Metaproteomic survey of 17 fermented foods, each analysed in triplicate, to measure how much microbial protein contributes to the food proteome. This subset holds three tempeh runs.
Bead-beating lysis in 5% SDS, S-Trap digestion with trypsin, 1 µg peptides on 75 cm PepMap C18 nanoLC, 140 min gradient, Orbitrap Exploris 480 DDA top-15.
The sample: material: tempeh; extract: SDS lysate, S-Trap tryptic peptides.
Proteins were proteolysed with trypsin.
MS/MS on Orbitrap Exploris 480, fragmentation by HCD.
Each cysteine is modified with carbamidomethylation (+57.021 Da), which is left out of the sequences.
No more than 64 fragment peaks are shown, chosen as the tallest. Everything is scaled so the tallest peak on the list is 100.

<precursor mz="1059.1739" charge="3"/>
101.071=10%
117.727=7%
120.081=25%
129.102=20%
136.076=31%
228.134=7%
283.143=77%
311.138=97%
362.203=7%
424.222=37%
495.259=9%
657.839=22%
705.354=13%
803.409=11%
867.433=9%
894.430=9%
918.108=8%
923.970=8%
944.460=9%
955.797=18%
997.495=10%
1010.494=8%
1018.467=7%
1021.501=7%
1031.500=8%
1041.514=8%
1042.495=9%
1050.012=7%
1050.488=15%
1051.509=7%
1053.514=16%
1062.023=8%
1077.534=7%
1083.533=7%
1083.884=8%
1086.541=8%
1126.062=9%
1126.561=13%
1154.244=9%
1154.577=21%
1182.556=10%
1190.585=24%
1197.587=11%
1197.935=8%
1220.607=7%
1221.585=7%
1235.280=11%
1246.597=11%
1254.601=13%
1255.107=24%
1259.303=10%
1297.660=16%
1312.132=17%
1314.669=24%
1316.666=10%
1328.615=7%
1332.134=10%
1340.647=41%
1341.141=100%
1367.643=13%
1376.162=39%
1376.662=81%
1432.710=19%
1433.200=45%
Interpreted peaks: y(3) at 362.203; y(7) at 705.354; y(12) at 1314.669; y(12)(2+) at 657.839; y(14)(2+) at 803.409; y(15)(2+) at 867.433; y(16)(2+) at 923.970; y(17)(2+) at 997.495; y(18)(2+) at 1062.023; y(19)(2+) at 1126.062; y(20)(2+) at 1190.585; y(21)(2+) at 1254.601; y(22)(2+) at 1312.132; y(23)(2+) at 1340.647; y(24)(2+) at 1376.162; y(25)(2+) at 1432.710; b(2) at 311.138; b(3) at 424.222; b(4) at 495.259; y(1)-H2O at 129.102; y(9)-NH3 at 944.460; y(12)-NH3 at 1297.660; y(18)-NH3(2+) at 1053.514; y(23)-NH3(2+) at 1332.134; y(24)-NH3(2+) at 1367.643; b(21)-H2O(2+) at 1255.107; a(2) at 283.143; Q immonium at 101.071; F immonium at 120.081; Y immonium at 136.076; y(19)(2+) iso1 at 1126.561; y(23)(2+) iso1 at 1341.141; y(24)(2+) iso1 at 1376.662; y(25)(2+) iso1 at 1433.200
Hits:
- FYLAGN[Deamidated]QEQEFLQYQPQKQQGGTQSQK isolated at M+1 [65%]
- FYLAGNQ[Deamidated]EQEFLQYQPQKQQGGTQSQK isolated at M+1 [25%]
Observed mass: 3174.500 Da (M+1 peak)